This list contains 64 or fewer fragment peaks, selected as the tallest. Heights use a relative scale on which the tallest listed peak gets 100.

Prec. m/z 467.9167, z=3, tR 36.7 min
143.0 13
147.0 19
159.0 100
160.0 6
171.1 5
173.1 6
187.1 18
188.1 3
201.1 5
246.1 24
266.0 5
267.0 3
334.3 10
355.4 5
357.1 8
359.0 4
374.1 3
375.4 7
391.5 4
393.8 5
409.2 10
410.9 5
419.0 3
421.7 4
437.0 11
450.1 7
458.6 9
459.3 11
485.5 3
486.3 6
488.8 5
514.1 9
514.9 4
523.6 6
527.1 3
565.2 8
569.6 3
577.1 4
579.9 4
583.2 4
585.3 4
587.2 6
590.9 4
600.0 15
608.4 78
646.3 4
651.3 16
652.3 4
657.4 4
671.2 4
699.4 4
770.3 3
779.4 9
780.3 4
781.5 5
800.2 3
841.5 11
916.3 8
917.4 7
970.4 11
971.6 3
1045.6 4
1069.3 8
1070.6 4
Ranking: {"SVGLEHKFEEVK": "99%"}
Modified residues: none
Chemical formula: C63H100N16O20
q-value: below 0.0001
From protein: Pyruvate carboxylase (pyc, D6GSB6)
Location: 844-855
Protein's organism: Filifactor alocis
Precursor neutral mass: 1400.728 Da
Peak identities: a_2 159.0 | y_10 2+ 608.4 | y_2 246.1 | y_1 147.0 | b_2 187.1 | y_5 651.3 | b_9 2+ or y_8-H2O 2+ 514.1 | y_6 779.4 | y_7 2+ 458.6 | y_7 916.3 | y_6 iso1 780.3 | y_9 2+ 579.9 | y_8 1045.6 | y_5 iso1 652.3

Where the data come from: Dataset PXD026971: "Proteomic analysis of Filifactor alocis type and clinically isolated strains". In terms of species, the sample is from Filifactor alocis. The study compares the whole proteomes of a Filifactor alocis reference strain and nine clinical oral isolates by label-free quantification, in triplicate cultures per strain. Strains carrying the RTX toxin gene ftxA are compared with strains lacking it. Conditions of this sample: material: cells; medium: fastidious anaerobe agar; time: 3 days; extract: tryptic digest (PreOmics iST). Proteins were subjected to digestion with trypsin. How were the spectra acquired? On Orbitrap Fusion, using HCD. Fragment m/z values are accurate only to about 0.5.